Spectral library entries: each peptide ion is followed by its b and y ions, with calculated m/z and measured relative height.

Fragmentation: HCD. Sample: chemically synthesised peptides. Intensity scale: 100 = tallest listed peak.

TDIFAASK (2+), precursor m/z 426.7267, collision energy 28
- 147.113/9 = y1
- 217.082/71 = b2
- 234.145/20 = y2
- 305.182/17 = y3
- 318.689/7 = y6(2+)
- 330.166/11 = b3
- 376.219/39 = y4
- 477.234/1 = b4
- 523.287/100 = y5
- 636.372/96 = y6
- 751.398/38 = y7

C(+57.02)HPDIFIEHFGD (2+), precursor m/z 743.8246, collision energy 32
- 134.045/1 = y1
- 191.066/1 = y2
- 298.097/100 = b2
- 338.135/5 = y3
- 395.150/2 = b3
- 475.194/22 = y4
- 506.731/1 = b8(2+)
- 510.177/4 = b4
- 575.261/15 = b9(2+)
- 595.280/4 = y10(2+)
- 604.236/9 = y5
- 623.261/5 = b5
- 648.795/3 = b10(2+)
- 663.809/3 = y11(2+)
- 677.306/1 = b11(2+)
- 717.320/5 = y6
- 770.329/7 = b6
- 864.389/5 = y7
- 883.413/6 = b7
- 977.473/5 = y8
- 1012.456/23 = b8
- 1092.500/3 = y9
- 1149.515/2 = b9
- 1189.552/38 = y10

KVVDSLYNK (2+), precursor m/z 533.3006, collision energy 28
- 147.113/25 = y1
- 228.171/28 = b2
- 261.156/47 = y2
- 321.695/1 = b6(2+)
- 327.239/15 = b3
- 403.226/1 = b7(2+)
- 419.719/1 = y7(2+)
- 424.219/23 = y3
- 442.266/18 = b4
- 460.248/1 = b8(2+)
- 469.253/1 = y8(2+)
- 529.298/3 = b5
- 537.303/6 = y4
- 624.335/27 = y5
- 642.382/12 = b6
- 739.362/29 = y6
- 805.445/12 = b7
- 838.430/100 = y7
- 919.488/6 = b8
- 937.499/54 = y8